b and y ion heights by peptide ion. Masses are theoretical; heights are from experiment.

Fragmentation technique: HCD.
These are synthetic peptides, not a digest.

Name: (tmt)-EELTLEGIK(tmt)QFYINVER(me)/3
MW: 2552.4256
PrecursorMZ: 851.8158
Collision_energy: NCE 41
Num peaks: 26
189.135 100 y1
318.177 7 y2
359.213 48 b1
417.246 6 y3
488.255 72 b2
531.289 10 y4
601.339 36 b3
644.373 10 y5
702.387 47 b4
720.414 5 y9^2
736.442 11 b9^2
800.472 14 b10^2
805.467 9 y11^2
807.436 12 y6
815.471 17 b5
869.988 2 y12^2
874.006 9 b11^2
926.530 3 y13^2
944.514 18 b6
954.504 10 y7
1001.535 20 b7
1069.101 3 b14^2
1082.563 9 y8
1114.619 7 b8
1439.821 4 y9
1609.926 2 y11

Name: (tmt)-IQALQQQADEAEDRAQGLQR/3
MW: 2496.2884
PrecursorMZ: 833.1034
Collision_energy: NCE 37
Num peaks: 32
175.119 90 y1
303.178 7 y2
343.254 60 b1
414.744 98 y7^2
416.262 4 y3
471.313 57 b2
472.257 39 y8^2
473.283 17 y4
542.350 78 b3
572.297 40 y10^2
601.342 10 y5
636.818 100 y11^2
655.434 73 b4
672.379 34 y6
694.332 9 y12^2
729.850 8 y13^2
783.493 56 b5
793.880 6 y14^2
828.480 17 y7
857.909 5 y15^2
911.551 22 b6
913.466 10 b14^2
921.938 8 y16^2
948.984 3 b15^2
978.480 8 y17^2
1013.999 14 y18^2
1039.610 10 b7
1041.524 4 b17^2
1078.028 20 y19^2
1098.066 5 b18^2
1162.096 13 b19^2
1225.674 14 b9

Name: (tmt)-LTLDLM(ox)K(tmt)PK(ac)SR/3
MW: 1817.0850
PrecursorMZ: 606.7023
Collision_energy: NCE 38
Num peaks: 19
175.119 32 y1
262.151 6 y2
265.158 1 y4^2
343.254 32 b1
432.257 2 y3
443.787 13 y5^2
444.302 21 b2
517.305 2 y6^2
529.309 39 y4
557.386 12 b3
573.847 36 y7^2
645.399 18 b7^2
672.413 100 b4
687.902 2 y9^2
738.426 6 y10^2
778.978 2 b9^2
785.497 11 b5
822.494 5 b10^2
886.567 6 y5

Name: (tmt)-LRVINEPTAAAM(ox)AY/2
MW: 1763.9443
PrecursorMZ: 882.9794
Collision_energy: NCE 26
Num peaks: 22
182.081 6 y1
253.118 8 y2
343.254 4 b1
400.154 18 y3
471.191 7 y4
499.355 3 b2
526.327 3 b7^2
542.228 3 y5
576.851 7 b8^2
612.369 26 b9^2
613.265 2 y6
647.888 58 b10^2
683.406 100 b11^2
756.924 90 b12^2
792.443 51 b13^2
811.365 10 y8
825.551 6 b5
954.593 18 b6
1152.694 4 b8
1223.731 7 b9
1294.768 9 b10
1365.805 9 b11

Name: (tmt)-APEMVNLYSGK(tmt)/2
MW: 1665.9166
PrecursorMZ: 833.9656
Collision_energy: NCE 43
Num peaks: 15
301.207 100 b1
376.276 20 y1
398.260 6 b2
433.297 33 y2
520.329 48 y3
527.303 55 b3
658.343 44 b4
683.393 37 y4
757.412 16 b5
796.477 17 y5
871.455 32 b6
910.520 24 y6
984.539 11 b7
1009.588 8 y7
1366.724 7 y10

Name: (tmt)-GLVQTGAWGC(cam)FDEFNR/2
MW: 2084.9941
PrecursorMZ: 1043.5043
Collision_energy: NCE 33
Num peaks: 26
175.119 34 y1
287.192 44 b1
289.162 9 y2
400.276 100 b2
436.230 30 y3
499.344 82 b3
565.273 96 y4
627.403 52 b4
680.300 7 y5
728.450 22 b5
785.472 16 b6
827.368 5 y6
856.509 31 b7
987.399 3 y7
1042.588 13 b8
1099.610 5 b9
1230.500 8 y9
1259.640 4 b10
1301.537 3 y10
1358.558 9 y11
1406.709 1 b11
1459.606 7 y12
1521.736 5 b12
1587.665 4 y13
1650.778 1 b13
1686.733 2 y14

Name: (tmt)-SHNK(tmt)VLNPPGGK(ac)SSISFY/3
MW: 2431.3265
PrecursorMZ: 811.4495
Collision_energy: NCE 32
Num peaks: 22
182.081 7 y1
329.150 15 y2
416.182 3 y3
454.261 1 b2
463.285 4 b4^2
512.819 9 b5^2
569.361 19 b6^2
626.382 100 b7^2
674.909 12 b8^2
723.435 2 b9^2
751.946 5 b10^2
780.457 15 b11^2
865.509 18 b12^2
909.025 8 b13^2
925.562 1 b4
952.541 10 b14^2
1009.083 3 b15^2
1024.630 2 b5
1052.599 5 b16^2
1137.714 4 b6
1181.584 3 y11
1251.757 14 b7

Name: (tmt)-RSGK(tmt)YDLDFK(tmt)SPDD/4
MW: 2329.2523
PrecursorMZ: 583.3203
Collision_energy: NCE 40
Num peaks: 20
134.045 4 y1
193.639 2 b1^2
249.072 6 y2
346.124 27 y3
350.887 1 b5^3
386.271 5 b1
389.229 100 b6^3
426.924 2 b7^3
433.157 8 y4
465.266 58 b8^3
514.289 4 b9^3
583.340 81 b6^2
633.375 21 b10^3
639.882 2 b7^2
662.386 13 b11^3
697.396 25 b8^2
770.930 3 b9^2
790.414 5 y5
937.483 6 y6
1165.594 3 y8

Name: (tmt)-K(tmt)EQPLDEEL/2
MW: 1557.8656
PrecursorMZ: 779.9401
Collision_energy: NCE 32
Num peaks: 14
132.102 1 y1
261.145 1 y2
471.295 7 b4^2
527.837 22 b5^2
585.350 100 b6^2
587.428 4 b1
649.871 41 b7^2
714.393 53 b8^2
715.351 8 y6
716.471 6 b2
844.529 14 b3
1054.666 3 b5
1169.693 2 b6
1298.736 1 b7